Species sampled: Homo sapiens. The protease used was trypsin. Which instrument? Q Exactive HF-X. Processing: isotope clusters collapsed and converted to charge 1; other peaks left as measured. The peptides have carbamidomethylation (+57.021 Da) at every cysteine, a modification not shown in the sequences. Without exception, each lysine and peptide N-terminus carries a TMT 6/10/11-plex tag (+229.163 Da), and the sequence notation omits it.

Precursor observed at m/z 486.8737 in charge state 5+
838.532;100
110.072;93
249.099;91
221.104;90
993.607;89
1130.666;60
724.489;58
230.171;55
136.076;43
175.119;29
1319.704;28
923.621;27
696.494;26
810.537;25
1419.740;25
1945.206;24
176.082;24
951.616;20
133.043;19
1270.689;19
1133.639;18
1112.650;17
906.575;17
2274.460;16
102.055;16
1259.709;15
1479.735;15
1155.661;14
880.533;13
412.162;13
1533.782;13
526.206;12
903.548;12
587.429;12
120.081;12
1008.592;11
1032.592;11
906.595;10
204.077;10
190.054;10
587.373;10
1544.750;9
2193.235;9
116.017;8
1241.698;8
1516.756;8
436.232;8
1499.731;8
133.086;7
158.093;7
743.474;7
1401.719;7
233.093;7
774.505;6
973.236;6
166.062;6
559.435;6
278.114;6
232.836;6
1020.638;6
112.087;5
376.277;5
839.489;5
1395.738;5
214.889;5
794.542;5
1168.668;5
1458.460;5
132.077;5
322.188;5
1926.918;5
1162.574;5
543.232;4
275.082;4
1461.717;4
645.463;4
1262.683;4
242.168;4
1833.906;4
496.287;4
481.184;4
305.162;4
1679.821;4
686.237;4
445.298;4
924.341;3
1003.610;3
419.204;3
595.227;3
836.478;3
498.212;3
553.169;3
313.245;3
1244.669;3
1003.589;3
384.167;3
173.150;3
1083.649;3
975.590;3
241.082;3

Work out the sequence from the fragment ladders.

Precursor at m/z 486.8737 and 5+, hence neutral mass 2429.332 Da.

From a start of water plus a proton (19.018), the y ions read from the C-terminal end:
y1 175.119: +156.101 = R
y3 645.463: +470.344 = maybe K(+229.16) + L/I; order not shown
y4 774.505: +129.042 = E
y5 903.548: +129.043 = E
y6 1032.592: +129.044 = E
y7 1133.639: +101.047 = T
y8 1262.683: +129.044 = E
y9 1319.704: +57.021 = G
y10 1479.735: +160.031 = C(+57.02)
Delta (MH+ - last y): 950.60 = a stretch of undetermined residues

b-ion series, N-terminus onward, starting at 1.007 (a proton):
b1 587.429: +586.422 = K(+229.16) with the terminal +229.16
b2 724.489: +137.060 = H
b3 838.532: +114.043 = N
b4 951.616: +113.084 = L/I
b6 1168.668: +217.052 = maybe C(+57.02) + G; order not shown

Sequence with mass gaps: KHNLCGETEEE[470.344 Da]R. L is written for L/I.

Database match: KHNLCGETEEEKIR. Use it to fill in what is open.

- K(tmt)I: calculated 470.342, observed 470.344
Whole peptide: calculated 2429.331 Da, measured 2429.332.

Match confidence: confident, 99%
Peaks accounted for:
mz,ion
102.055,Imm-E
110.072,Imm-H
112.087,Imm-R-NH3
133.043,Imm-C(cam)
158.093,y1-NH3
175.119,y1
230.171,tag ion
242.168,b2 3+
559.435,a1
587.429,b1
645.463,y3
696.494,a2
724.489,b2
774.505,y4
810.537,a3
838.532,b3
903.548,y5
923.621,a4
951.616,b4
1032.592,y6
1133.639,y7
1168.668,b6
1244.669,y8-H2O
1262.683,y8
1319.704,y9
1461.717,y10-H2O
1479.735,y10